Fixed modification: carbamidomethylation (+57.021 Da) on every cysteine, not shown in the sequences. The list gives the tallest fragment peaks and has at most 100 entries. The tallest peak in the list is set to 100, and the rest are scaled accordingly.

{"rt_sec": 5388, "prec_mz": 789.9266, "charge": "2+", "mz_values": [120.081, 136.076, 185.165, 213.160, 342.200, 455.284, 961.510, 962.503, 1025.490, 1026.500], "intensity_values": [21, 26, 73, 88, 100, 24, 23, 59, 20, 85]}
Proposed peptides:
1. VLEVLPSIM(ox)AEFSK 0.60
Assigned peaks:
  120.081 imm(F)
  185.165 a2
  213.160 b2
  342.200 b3
  455.284 internal LEVL
  1025.490 y9

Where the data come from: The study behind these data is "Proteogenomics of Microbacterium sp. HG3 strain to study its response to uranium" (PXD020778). This sample is of Microbacterium sp. origin. Sample conditions: strain: HG3. The proteins had been digested by trypsin. For these measurements the instrument was Q Exactive HF.